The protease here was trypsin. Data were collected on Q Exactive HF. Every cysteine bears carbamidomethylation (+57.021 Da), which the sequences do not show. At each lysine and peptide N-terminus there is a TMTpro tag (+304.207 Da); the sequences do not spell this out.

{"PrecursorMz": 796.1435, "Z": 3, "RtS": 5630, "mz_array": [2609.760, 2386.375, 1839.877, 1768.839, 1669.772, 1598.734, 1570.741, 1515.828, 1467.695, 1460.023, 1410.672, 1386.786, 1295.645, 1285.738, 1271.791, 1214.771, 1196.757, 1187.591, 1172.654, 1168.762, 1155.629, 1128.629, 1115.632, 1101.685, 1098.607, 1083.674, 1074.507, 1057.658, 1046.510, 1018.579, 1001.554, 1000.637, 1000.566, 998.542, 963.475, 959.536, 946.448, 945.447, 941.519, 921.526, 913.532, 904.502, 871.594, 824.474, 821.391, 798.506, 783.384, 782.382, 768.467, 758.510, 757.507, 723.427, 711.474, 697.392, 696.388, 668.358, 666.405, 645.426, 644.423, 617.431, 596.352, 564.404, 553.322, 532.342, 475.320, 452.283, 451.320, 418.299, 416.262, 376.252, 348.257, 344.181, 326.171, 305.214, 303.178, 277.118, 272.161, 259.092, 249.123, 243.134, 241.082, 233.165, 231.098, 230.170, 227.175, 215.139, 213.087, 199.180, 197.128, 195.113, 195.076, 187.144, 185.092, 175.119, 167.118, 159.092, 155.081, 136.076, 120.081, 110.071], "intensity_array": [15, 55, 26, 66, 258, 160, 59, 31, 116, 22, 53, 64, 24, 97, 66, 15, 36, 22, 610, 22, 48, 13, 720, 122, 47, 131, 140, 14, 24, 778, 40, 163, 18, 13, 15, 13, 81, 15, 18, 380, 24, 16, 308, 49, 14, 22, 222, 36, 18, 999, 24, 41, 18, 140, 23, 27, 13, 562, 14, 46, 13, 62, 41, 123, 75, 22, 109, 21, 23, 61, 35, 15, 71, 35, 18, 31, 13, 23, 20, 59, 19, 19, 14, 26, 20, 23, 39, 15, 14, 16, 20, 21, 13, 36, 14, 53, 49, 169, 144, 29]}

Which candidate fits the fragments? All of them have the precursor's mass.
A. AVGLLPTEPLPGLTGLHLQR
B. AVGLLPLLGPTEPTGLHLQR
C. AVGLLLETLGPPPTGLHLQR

Candidate C. Matched fragment ions of the b and y series: 12 for A, 13 for B and 24 for C.

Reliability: 0.99
Labelled peaks:
175.119: y1
303.178: y2
416.262: y3
553.322: y4
666.405: y5
723.427: y6
824.474: y7
921.526: y8
1018.579: y9
1115.632: y10
1172.654: y11
1285.738: y12
1386.786: y13
1515.828: y14
376.252: b1
475.320: b2
532.342: b3
645.426: b4
758.510: b5
871.594: b6
1000.637: b7
1101.685: b8
1214.771: b9
1271.791: b10
904.502: y8-NH3
1000.566: y9-H2O
1001.554: y9-NH3
1098.607: y10-NH3
1155.629: y11-NH3
1083.674: b8-H2O
1196.757: b9-H2O
348.257: a1
617.431: a4
155.081: int GP
167.118: int PP-CO
187.144: int TL-CO
195.113: int PP
197.128: int TL-H2O
199.180: int LL-CO
213.087: int ET-H2O
215.139: int TL
227.175: int LL
231.098: int ET
243.134: int LE
272.161: int TLG
326.171: int LET-H2O
344.181: int LET
110.071: immonium H
305.214: cleaved tag